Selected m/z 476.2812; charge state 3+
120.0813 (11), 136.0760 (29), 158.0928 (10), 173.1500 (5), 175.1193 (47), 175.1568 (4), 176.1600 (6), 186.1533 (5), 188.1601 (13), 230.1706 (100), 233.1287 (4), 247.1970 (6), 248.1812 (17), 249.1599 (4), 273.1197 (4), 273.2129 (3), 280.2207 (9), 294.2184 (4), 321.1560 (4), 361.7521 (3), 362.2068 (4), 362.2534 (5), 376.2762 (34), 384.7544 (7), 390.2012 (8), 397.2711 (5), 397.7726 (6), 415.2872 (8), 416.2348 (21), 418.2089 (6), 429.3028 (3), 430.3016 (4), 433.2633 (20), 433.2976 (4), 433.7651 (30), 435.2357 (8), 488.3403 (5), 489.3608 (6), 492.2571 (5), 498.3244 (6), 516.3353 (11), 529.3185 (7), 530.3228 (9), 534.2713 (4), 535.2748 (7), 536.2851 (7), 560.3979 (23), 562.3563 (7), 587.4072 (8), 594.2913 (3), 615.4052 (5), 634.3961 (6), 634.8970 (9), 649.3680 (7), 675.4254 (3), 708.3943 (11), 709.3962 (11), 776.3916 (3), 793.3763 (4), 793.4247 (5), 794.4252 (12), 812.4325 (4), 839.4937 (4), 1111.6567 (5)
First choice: K(+229.16)GTVYLTPYR
Estimated confidence: tentative
Not ruled out: (+229.16)-KGTVYLTPYR (tentative)
The doubt is over which residue is modified.
Protein match: WW domain-binding protein 2 (Wbp2, P97765) | Protein's organism: Mus musculus | Observed mass: 1425.822 Da
Annotated peaks for the leading candidate: 136.0760 Imm-Y; 158.0928 y1-NH3; 175.1193 y1; 230.1706 whole tag; 321.1560 y2-NH3; 415.2872 b2; 418.2089 y3-NH3; 435.2357 y3; 488.3403 a3; 498.3244 b3-H2O; 516.3353 b3; 536.2851 y4; 587.4072 a4; 615.4052 b4; 649.3680 y5; 794.4252 y6-H2O; 812.4325 y6

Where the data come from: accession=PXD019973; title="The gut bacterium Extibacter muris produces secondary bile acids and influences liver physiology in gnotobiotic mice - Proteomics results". Sample species: Mus musculus. Sample conditions: material: liver. The proteins had been digested by trypsin. Acquisition was done on Q Exactive HF.